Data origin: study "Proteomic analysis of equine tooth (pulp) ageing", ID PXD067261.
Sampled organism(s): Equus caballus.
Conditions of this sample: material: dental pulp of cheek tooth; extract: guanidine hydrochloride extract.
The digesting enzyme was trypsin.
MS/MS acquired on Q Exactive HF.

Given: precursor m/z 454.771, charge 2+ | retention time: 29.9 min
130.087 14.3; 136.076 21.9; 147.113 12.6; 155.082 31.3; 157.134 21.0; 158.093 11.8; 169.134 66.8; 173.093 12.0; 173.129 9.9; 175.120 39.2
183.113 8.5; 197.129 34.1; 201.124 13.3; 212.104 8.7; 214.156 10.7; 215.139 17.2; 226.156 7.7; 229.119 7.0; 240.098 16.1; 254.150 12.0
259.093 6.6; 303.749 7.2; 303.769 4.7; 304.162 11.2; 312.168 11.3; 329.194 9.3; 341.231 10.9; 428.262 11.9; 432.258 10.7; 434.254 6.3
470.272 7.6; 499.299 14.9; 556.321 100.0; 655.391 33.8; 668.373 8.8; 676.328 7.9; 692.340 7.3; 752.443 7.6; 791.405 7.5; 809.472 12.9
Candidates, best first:
  VGPVGAVGPR [0.99]
Backbone bonds with an ion: 8 of 9; Species: Equus caballus; Order not fixed by the main ion series: G8-P9
Identified fragments:
mz,ion
155.082,int. GP
158.093,y1-NH3
169.134,int. PV-CO
175.120,y1
197.129,int. PV
226.156,a3
254.150,b3
312.168,y3-NH3
329.194,y3
428.262,y4
499.299,y5
556.321,y6
655.391,y7
752.443,y8
809.472,y9